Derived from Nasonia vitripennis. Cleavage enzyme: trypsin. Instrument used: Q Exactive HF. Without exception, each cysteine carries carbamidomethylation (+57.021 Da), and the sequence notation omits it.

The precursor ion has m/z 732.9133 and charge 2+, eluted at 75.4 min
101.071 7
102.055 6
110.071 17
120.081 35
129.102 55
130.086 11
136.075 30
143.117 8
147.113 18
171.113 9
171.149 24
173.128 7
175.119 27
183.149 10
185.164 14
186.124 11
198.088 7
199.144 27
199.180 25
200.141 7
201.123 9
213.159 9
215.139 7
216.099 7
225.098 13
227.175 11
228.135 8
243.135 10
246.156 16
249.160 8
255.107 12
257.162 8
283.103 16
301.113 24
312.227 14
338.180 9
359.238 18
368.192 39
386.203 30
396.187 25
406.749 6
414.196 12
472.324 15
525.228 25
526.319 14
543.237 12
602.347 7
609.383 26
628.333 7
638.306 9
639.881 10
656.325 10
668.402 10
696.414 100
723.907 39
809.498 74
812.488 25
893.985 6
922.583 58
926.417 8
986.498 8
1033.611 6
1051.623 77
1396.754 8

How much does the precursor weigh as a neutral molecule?
Multiplying (m/z − 1.00728) by 2 gives a neutral mass of 1463.812 Da.

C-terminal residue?
Arginine, i.e. R.

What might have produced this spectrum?
EGGGIELISHIIAR
Probability: 0.99

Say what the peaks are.
102.055 -> a1, 110.071 -> immonium H, 143.117 -> int(GI-CO), 171.113 -> int(GI), 173.128 -> int(IS-CO), 175.119 -> y1, 199.180 -> int(LI-CO), 201.123 -> int(IS), 215.139 -> int(IE-CO), 216.099 -> a3, 225.098 -> int(SH), 227.175 -> int(LI), 228.135 -> int(GGI), 243.135 -> int(IE), 246.156 -> y2, 283.103 -> b4-H2O, 301.113 -> b4, 338.180 -> int(ISH), 359.238 -> y3, 386.203 -> a5, 396.187 -> b5-H2O, 414.196 -> b5, 472.324 -> y4, 525.228 -> b6-H2O, 526.319 -> y9^2, 543.237 -> b6, 609.383 -> y5, 628.333 -> a7, 639.881 -> y12^2, 656.325 -> b7, 696.414 -> y6, 723.907 -> p-H2O^2, 809.498 -> y7, 922.583 -> y8, 1033.611 -> y9-H2O, 1051.623 -> y9
Likely co-fragmented peptide: VVLVGM(+15.99)GKPEMNIPLGDALVK, 3+, precursor 732.74. Ions: 147.113 -> y1, 199.144 -> b2, 312.227 -> b3, 602.347 -> y6, 812.488 -> y8, 1396.754 -> y13